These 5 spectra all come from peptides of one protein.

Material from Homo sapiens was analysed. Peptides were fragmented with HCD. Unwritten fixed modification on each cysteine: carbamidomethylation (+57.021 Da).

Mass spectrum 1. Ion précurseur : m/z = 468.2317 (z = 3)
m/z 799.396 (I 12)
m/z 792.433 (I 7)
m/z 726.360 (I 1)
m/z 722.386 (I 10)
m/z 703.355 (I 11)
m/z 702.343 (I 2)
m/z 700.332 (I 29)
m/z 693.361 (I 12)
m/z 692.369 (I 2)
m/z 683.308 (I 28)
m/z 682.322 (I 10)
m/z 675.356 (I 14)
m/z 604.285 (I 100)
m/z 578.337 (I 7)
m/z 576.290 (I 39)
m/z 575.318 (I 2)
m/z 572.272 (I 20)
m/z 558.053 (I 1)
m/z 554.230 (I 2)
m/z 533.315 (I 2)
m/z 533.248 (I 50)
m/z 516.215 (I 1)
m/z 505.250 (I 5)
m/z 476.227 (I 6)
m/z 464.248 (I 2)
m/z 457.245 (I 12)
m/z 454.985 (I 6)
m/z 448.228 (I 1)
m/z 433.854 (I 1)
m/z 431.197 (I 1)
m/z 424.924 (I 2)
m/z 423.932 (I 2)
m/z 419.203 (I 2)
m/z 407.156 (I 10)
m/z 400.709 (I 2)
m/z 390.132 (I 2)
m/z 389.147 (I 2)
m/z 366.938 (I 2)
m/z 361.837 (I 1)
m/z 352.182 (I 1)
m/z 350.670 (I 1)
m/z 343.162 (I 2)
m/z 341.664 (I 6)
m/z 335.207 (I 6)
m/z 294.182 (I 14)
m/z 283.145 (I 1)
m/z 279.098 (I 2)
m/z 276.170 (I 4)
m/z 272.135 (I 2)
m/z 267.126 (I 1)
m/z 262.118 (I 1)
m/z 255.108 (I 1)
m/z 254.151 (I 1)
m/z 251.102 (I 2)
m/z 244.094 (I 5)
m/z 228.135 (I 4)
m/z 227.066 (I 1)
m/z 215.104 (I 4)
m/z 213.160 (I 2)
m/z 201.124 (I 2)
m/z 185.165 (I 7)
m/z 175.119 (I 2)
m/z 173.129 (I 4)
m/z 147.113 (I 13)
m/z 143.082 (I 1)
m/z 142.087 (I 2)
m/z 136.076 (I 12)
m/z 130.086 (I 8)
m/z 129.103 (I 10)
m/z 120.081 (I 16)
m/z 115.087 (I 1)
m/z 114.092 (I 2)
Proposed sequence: RDFGGAVQDYFK (confident, 99%)
Assigned peaks: imm(F) at 120.081, y1-H2O at 129.103, y1-NH3 at 130.086, imm(Y) at 136.076, y1 at 147.113, internal-VQ at 228.135, internal-QD at 244.094, internal-DY-CO at 251.102, b2-NH3 at 255.108, internal-FGG at 262.118, b5^2 at 267.126, b2 at 272.135, y2-H2O at 276.170, internal-DY at 279.098, y2 at 294.182, y5-H2O^2 at 341.664, internal-VQD at 343.162, y5^2 at 350.670, b7^2 at 352.182, internal-QDY at 407.156, b3 at 419.203, a4 at 448.228, y3 at 457.245, b4 at 476.227, a5 at 505.250, b5 at 533.248, y4 at 572.272, a6 at 576.290, b6 at 604.285, a7 at 675.356, y5-H2O at 682.322, y5-NH3 at 683.308, y5 at 700.332, b7 at 703.355, y6 at 799.396

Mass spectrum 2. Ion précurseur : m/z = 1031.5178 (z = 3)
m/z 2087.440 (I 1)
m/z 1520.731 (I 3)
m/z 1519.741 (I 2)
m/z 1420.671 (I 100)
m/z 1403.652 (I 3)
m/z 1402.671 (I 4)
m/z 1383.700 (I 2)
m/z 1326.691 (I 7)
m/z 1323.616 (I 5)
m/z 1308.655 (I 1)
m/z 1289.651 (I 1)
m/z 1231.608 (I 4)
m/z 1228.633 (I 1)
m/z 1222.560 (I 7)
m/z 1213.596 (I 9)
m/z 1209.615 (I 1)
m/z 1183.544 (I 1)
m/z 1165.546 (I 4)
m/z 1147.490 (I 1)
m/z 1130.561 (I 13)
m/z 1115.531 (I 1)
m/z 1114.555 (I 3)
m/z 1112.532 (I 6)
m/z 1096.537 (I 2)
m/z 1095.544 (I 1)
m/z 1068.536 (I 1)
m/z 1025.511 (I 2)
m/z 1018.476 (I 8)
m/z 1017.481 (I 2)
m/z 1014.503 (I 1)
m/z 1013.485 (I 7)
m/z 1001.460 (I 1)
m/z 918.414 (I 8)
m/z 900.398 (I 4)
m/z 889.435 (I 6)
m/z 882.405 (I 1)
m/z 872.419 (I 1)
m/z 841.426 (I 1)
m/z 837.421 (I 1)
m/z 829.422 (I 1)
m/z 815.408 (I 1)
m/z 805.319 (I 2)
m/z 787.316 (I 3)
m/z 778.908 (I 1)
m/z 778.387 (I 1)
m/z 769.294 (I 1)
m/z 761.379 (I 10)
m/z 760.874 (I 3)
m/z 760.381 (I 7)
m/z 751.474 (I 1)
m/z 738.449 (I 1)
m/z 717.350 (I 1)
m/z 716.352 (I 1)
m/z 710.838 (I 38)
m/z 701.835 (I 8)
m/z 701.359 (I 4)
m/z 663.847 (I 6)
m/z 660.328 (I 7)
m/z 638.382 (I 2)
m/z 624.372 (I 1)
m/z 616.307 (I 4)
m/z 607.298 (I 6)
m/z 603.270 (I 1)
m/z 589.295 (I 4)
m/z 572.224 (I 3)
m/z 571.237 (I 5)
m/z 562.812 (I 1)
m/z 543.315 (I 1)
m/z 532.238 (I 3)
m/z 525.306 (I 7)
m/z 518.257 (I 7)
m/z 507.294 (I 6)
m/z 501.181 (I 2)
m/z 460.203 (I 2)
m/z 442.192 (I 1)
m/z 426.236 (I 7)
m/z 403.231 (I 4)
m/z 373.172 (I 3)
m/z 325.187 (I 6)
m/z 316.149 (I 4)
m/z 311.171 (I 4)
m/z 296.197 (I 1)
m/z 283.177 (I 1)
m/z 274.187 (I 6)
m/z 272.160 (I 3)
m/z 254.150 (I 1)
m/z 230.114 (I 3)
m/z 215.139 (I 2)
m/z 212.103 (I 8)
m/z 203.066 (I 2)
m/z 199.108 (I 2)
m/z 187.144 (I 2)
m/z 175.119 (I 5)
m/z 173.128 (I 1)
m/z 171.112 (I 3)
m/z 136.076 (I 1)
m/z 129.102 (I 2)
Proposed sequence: SDLGSESELLVTIGATVPTGFEQTAADEVR (confident, 99%)
Assigned peaks: internal-LG at 171.112, y1 at 175.119, internal-TI-CO at 187.144, internal-PT at 199.108, b2 at 203.066, internal-QT-H2O at 212.103, internal-TI at 215.139, internal-QT at 230.114, internal-TIG-H2O at 254.150, internal-TIG at 272.160, y2 at 274.187, b3 at 316.149, b4 at 373.172, y3 at 403.231, b5-H2O at 442.192, b5 at 460.203, y4 at 518.257, internal-PTGFE at 532.238, b6-H2O at 571.237, y5 at 589.295, y11-NH3^2 at 603.270, y6 at 660.328, y13-H2O^2 at 701.835, y13^2 at 710.838, y14^2 at 760.381, y7 at 761.379, b8-H2O at 787.316, b8 at 805.319, y16-H2O^2 at 837.421, y8-NH3 at 872.419, y8 at 889.435, b9-H2O at 900.398, b9 at 918.414, y9-NH3 at 1001.460, b10-H2O at 1013.485, y9 at 1018.476, precursor-H2O^3 at 1025.511, b11-H2O at 1112.532, b11 at 1130.561, y10 at 1165.546, b12-H2O at 1213.596, y11 at 1222.560, b12 at 1231.608, y25-NH3^2 at 1308.655, y12 at 1323.616, b13-H2O at 1326.691, b14-H2O at 1383.700, y13-H2O at 1402.671, y13-NH3 at 1403.652, y13 at 1420.671, y14 at 1519.741

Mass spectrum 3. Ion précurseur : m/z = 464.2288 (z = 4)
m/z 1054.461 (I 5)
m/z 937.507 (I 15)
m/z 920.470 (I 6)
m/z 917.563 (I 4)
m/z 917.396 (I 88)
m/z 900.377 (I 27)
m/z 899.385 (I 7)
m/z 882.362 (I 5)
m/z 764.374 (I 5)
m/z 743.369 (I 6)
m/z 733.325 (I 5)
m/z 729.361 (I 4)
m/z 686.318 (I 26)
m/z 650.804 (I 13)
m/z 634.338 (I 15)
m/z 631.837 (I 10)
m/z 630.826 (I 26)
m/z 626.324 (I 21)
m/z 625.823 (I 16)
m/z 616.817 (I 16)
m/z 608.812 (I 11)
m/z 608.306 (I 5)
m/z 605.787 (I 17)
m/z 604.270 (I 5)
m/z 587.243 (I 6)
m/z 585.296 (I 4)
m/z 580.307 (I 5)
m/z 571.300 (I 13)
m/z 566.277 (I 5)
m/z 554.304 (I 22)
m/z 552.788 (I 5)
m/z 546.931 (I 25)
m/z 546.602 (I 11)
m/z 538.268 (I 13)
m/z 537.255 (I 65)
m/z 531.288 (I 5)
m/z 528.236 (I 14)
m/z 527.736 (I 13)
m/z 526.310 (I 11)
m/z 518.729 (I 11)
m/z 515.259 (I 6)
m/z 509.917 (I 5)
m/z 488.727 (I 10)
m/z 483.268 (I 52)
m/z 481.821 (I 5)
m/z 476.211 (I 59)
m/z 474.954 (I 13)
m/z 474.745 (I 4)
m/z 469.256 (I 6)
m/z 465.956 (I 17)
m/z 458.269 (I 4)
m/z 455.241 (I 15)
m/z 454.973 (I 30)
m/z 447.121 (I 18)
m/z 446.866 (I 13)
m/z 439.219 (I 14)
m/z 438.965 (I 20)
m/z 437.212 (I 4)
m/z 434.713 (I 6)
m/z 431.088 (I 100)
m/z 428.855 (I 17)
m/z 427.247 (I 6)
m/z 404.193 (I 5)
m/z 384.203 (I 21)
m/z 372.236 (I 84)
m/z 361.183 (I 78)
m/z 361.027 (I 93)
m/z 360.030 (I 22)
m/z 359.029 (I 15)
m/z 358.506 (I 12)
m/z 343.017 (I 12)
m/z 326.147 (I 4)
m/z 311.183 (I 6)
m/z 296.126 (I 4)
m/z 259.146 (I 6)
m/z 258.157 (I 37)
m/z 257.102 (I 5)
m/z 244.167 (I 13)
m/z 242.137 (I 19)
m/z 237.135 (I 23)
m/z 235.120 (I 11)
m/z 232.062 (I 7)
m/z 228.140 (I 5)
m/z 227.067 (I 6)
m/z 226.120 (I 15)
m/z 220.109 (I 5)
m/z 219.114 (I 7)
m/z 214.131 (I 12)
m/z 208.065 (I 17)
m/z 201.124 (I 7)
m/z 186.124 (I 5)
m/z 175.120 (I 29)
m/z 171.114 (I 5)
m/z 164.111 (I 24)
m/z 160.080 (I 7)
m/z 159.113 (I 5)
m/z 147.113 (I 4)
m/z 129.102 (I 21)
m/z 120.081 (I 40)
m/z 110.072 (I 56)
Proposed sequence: RTPQAFVHPSEQDGER (confident, 99%)
Assigned peaks: imm(H) at 110.072, imm(F) at 120.081, y1 at 175.120, b4^2 at 242.137, b2 at 258.157, y3 at 361.183, internal-FVH at 384.203, internal-AFVH at 455.241, b8^2 at 469.256, y4 at 476.211, b4 at 483.268, y9-H2O^2 at 518.729, a5 at 526.310, y9^2 at 527.736, y9^2 13C at 528.236, b10-NH3^2 at 552.788, b5 at 554.304, y5-NH3 at 587.243, y5 at 604.270, b11-H2O^2 at 616.817, b11^2 at 625.823, b11^2 13C at 626.324, y11^2 at 650.804, y12^2 at 686.318, y6 at 733.325, y8-H2O at 899.385, y8-NH3 at 900.377, y8 at 917.396, b8-NH3 at 920.470, b8 at 937.507, y9 at 1054.461

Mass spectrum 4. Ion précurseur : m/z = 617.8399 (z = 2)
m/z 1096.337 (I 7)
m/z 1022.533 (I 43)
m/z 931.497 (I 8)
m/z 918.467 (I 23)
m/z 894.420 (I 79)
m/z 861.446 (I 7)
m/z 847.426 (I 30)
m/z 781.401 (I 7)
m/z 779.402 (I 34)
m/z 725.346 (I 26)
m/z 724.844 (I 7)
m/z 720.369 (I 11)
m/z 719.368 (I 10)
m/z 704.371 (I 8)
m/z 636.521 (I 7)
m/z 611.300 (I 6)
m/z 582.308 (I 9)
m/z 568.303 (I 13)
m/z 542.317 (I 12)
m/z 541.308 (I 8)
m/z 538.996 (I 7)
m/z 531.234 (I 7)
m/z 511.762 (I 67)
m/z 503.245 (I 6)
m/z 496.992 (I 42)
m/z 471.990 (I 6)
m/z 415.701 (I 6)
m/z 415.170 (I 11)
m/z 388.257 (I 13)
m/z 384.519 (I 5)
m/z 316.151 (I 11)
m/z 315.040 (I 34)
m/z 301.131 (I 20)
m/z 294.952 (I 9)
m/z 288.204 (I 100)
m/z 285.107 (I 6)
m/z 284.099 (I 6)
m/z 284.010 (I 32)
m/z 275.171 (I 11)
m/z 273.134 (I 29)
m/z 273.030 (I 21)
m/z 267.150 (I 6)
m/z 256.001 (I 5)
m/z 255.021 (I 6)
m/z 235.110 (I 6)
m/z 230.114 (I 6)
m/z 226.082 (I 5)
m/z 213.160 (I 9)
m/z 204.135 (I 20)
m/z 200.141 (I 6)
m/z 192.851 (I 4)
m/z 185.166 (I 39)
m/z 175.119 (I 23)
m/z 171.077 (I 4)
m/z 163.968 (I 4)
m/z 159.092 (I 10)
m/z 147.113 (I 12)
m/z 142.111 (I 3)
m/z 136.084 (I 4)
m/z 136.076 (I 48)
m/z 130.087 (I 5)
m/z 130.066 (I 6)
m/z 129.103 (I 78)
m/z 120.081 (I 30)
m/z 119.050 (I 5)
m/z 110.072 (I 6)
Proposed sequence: VLKDFEDLAGK (confident, 99%)
Assigned peaks: imm(F) at 120.081, y1-H2O at 129.103, y1-NH3 at 130.087, y1 at 147.113, a2 at 185.166, y2 at 204.135, b2 at 213.160, y3 at 275.171, y4 at 388.257, b7-NH3^2 at 415.701, y9-NH3^2 at 503.245, y9^2 at 511.762, y10^2 at 568.303, y7 at 779.402, b7 at 847.426, y8 at 894.420, y9 at 1022.533

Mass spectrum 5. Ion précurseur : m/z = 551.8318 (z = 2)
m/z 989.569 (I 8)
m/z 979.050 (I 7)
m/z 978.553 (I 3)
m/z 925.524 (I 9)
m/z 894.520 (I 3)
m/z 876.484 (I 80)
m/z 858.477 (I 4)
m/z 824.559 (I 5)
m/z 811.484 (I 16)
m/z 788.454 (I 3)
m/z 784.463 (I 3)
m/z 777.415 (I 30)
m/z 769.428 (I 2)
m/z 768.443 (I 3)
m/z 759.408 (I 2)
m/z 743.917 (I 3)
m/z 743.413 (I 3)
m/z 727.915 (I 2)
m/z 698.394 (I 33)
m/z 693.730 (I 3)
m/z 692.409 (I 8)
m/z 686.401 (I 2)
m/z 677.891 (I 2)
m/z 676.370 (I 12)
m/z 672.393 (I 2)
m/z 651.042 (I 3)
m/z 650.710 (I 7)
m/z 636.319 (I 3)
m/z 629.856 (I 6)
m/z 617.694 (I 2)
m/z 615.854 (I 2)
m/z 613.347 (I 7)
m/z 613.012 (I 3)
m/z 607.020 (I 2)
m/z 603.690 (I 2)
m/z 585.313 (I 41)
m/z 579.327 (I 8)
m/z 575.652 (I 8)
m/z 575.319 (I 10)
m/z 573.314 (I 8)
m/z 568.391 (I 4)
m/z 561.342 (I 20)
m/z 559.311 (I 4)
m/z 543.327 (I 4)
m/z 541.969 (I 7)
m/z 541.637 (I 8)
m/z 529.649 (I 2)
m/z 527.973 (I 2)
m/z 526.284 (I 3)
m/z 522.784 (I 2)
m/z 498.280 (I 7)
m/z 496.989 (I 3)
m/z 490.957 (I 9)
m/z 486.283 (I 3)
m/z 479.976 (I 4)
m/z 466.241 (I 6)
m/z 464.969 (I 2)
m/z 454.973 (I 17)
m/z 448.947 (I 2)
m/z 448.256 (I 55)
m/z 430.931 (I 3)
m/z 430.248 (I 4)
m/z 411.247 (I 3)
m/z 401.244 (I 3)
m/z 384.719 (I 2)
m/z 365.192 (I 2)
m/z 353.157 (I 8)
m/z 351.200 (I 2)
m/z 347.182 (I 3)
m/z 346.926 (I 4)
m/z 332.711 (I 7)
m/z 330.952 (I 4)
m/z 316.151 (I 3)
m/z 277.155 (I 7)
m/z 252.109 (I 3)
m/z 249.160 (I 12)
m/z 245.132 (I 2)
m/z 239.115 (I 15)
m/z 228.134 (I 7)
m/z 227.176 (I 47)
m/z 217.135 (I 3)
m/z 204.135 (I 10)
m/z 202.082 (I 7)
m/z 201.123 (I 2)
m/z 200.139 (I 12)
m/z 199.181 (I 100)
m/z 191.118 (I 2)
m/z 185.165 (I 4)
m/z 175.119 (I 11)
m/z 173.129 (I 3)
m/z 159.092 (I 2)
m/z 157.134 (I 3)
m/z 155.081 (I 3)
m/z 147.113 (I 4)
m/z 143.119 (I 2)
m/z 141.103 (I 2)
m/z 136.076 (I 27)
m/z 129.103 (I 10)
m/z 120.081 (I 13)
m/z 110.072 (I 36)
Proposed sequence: IIVTDLPFGK (confident, 99%)
Assigned peaks: imm(F) at 120.081, y1-H2O at 129.103, y1 at 147.113, internal-VT-CO at 173.129, a2 at 199.181, internal-VT at 201.123, y2 at 204.135, internal-PF-CO at 217.135, b2 at 227.176, internal-PF at 245.132, internal-VTD at 316.151, y3 at 351.200, y4-H2O at 430.248, y4 at 448.256, y9-H2O^2 at 486.283, y5 at 561.342, y6 at 676.370, y7-H2O at 759.408, y7 at 777.415, y8-H2O at 858.477, y8 at 876.484, y9 at 989.569

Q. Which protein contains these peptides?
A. tRNA (guanine(6)-N(2))-methyltransferase THUMP3 (THUMPD3, Q9BV44).

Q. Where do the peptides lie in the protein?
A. SDLGSESELLVTIGATVPTGFEQTAADEVR (28-57), VLKDFEDLAGK (113-123), RDFGGAVQDYFK (247-258), IIVTDLPFGK (402-411), RTPQAFVHPSEQDGER (484-499).

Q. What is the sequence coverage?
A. Sequence coverage: 79/507 residues, 16%.